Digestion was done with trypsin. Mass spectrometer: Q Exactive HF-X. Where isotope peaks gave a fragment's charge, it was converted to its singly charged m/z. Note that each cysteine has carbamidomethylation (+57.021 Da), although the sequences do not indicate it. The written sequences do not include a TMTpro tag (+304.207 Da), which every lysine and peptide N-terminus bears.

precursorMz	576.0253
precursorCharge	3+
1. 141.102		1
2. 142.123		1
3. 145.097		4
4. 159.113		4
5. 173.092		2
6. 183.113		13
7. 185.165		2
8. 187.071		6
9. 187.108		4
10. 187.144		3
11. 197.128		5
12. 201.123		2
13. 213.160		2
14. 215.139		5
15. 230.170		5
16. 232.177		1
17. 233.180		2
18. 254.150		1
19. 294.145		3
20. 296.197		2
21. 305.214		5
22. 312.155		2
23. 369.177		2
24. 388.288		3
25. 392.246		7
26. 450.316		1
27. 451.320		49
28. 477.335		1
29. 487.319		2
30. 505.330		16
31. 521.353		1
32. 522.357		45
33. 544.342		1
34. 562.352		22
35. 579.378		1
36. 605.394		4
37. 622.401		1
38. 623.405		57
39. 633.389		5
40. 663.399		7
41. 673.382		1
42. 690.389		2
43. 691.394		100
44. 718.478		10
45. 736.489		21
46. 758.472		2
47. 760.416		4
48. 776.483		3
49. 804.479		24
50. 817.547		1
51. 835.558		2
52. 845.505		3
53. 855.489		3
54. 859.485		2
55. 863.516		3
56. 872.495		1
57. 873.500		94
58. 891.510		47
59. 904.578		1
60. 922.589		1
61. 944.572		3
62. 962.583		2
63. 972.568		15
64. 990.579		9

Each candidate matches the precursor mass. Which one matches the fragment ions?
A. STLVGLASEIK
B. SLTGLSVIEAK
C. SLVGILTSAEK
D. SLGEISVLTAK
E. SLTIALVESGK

Choice D, SLGEISVLTAK.

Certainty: 99%
Peak assignments:
- 145.10: int TA-CO
- 159.11: int SV-CO
- 173.09: int TA
- 183.11: int IS-H2O
- 185.17: int VL-CO
- 187.07: int GE
- 187.11: int SV
- 187.14: int LT-CO
- 197.13: int LT-H2O
- 201.12: int IS
- 213.16: int VL
- 215.14: int LT
- 305.21: tag ion
- 392.25: b1
- 451.32: y1
- 477.34: a2
- 487.32: b2-H2O
- 505.33: b2
- 522.36: y2
- 544.34: b3-H2O
- 562.35: b3
- 605.39: y3-H2O
- 623.41: y3
- 663.40: a4
- 673.38: b4-H2O
- 691.39: b4
- 718.48: y4-H2O
- 736.49: y4
- 776.48: a5
- 804.48: b5
- 817.55: y5-H2O
- 835.56: y5
- 863.52: a6
- 873.50: b6-H2O
- 891.51: b6
- 904.58: y6-H2O
- 922.59: y6
- 962.58: a7
- 972.57: b7-H2O
- 990.58: b7